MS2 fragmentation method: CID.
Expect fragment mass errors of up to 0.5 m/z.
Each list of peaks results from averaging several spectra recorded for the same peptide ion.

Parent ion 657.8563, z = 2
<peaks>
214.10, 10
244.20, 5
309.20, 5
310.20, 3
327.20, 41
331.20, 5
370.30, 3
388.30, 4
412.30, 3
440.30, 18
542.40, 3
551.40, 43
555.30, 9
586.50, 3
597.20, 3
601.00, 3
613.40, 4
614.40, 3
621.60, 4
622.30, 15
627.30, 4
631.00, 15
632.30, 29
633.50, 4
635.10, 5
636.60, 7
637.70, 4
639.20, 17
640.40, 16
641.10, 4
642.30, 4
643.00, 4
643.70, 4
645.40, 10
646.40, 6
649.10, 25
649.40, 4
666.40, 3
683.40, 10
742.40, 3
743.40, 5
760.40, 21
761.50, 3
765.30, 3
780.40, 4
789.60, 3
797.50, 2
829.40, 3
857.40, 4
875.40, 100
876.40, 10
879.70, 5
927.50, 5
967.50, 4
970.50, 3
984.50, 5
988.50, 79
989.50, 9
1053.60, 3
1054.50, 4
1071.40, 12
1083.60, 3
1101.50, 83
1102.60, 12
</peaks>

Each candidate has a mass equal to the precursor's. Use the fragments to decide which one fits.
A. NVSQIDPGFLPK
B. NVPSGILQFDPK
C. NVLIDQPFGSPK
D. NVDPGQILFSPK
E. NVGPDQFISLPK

C, that is, NVLIDQPFGSPK. Matched b and y ions by option: 7 for A, 6 for B, 19 for C, 8 for D and 6 for E.

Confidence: 0.99
Assignments:
y2: 244.20
y3: 331.20
y4: 388.30
y6: 632.30
y7: 760.40
y8: 875.40
y9: 988.50
y10: 1101.50
y10^2: 551.40
b2: 214.10
b3: 327.20
b4: 440.30
b5: 555.30
b6: 683.40
b7: 780.40
b8: 927.50
b9: 984.50
b10: 1071.40
y7-H2O: 742.40
y7-NH3: 743.40
y8-H2O: 857.40
y9-H2O: 970.50
y10-H2O: 1083.60
b3-H2O: 309.20
b6-NH3: 666.40
b9-NH3: 967.50
b10-H2O: 1053.60
b10-NH3: 1054.50
a4: 412.30
prec-H2O^2: 649.10
y7+i: 761.50
y8+i: 876.40
y9+i: 989.50
y10+i: 1102.60